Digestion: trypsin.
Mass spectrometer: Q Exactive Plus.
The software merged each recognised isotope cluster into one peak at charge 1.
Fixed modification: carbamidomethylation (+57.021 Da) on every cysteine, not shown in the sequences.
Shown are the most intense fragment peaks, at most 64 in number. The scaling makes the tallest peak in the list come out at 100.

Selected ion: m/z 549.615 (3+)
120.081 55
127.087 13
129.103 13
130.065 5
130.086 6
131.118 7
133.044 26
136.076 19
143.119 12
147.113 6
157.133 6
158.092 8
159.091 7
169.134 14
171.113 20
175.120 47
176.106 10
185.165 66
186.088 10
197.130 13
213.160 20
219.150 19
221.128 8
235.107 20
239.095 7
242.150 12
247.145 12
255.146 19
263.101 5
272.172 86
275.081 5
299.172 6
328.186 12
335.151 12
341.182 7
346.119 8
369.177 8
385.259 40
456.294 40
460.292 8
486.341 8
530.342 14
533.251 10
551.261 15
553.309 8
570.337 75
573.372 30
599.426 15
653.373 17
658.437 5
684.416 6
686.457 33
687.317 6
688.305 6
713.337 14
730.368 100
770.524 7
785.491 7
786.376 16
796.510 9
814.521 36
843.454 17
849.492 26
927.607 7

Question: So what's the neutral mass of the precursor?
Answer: With 1.00728 as the proton mass, (m/z − 1.00728) × 3 = 1645.823 Da.

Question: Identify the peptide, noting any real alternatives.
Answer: LVDFNGGTLCNAIPR (99%)

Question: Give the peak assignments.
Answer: 730.368 -> y6; 272.172 -> y2; 570.337 -> y5; 185.165 -> a2; 120.081 -> immonium F; 175.120 -> y1; 456.294 -> y4; 385.259 -> y3; 133.044 -> immonium C(cam); 213.160 -> b2; 235.107 -> int(DF-CO); 255.146 -> y2-NH3; 843.454 -> y7; 786.376 -> b8-H2O; 713.337 -> y6-NH3; 328.186 -> b3; 186.088 -> int(NA); 158.092 -> y1-NH3; 553.309 -> y5-NH3; 346.119 -> int(CNA); 299.172 -> int(NAI); 275.081 -> int(CN); 263.101 -> int(DF)

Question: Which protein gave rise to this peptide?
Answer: Cytosol non-specific dipeptidase (pepD, A0A7H8U8J0), residues 246 to 260.

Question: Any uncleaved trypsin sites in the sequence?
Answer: The peptide contains none.